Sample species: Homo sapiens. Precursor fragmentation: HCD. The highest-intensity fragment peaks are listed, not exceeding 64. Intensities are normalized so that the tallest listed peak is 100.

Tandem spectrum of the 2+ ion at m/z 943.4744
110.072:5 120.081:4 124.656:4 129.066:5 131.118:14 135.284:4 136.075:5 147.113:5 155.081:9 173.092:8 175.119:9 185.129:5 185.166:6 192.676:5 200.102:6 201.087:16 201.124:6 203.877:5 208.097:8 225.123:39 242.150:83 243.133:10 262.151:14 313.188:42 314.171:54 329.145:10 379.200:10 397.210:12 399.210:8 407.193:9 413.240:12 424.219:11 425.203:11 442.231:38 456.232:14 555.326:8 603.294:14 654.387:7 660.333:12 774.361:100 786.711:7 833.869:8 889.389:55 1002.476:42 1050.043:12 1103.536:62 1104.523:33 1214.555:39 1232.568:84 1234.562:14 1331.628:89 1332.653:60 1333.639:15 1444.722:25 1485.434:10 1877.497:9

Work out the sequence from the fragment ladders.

The neutral mass calculated from the precursor m/z 943.4744 and charge 2+ is 1884.934 Da.

Start at 19.018 (water plus a proton) and follow the y series from the C-terminus:
y1 175.119: +156.101 = R
y2 262.151: +87.032 = S
y3 399.210: +137.059 = H
y4 456.232: +57.022 = G
y5 603.294: +147.062 = F
y7 774.361: +171.067 = maybe G + N; order not shown
y8 889.389: +115.028 = D
y9 1002.476: +113.087 = L/I
y10 1103.536: +101.060 = T
y11 1232.568: +129.032 = E
y12 1331.628: +99.060 = V
y13 1444.722: +113.094 = L/I
Whole peptide (MH+) minus the last y ion: 441.22 = a gap, left open

b ions read from the N-terminal end; the starting point is a proton (1.007):
b2 242.150: +241.143 = maybe L/I + Q; order not shown
b3 313.188: +71.038 = A
b4 442.231: +129.043 = E
b6 654.387: +212.156 = maybe L/I + V; order not shown

What the steps support is <gap 241.143>AELVETLD<gap 171.067>FGHSR; they leave the rest open. Read L as L or I.

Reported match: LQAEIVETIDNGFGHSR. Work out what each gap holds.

241.143 = LQ (calculated 241.143)
171.067 = NG (calculated 171.064)
Calculated mass 1884.933 Da; observed 1884.934 Da.

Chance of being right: 99%
Annotation:
- y1, 175.119
- y2, 262.151
- y3, 399.210
- y4, 456.232
- y5, 603.294
- y7, 774.361
- y8, 889.389
- y9, 1002.476
- y10, 1103.536
- y11, 1232.568
- y12, 1331.628
- y13, 1444.722
- b2, 242.150
- b3, 313.188
- b4, 442.231
- b6, 654.387
- y11-H2O, 1214.555
- b2-NH3, 225.123
- b4-H2O, 424.219
- b4-NH3, 425.203
- int(AE-CO), 173.092
- int(QA), 200.102
- int(AE), 201.087
- int(EI), 243.133
- int(AEI), 314.171
- int(QAE), 329.145
- int(AEIV), 413.240
- Imm-H, 110.072
- Imm-F, 120.081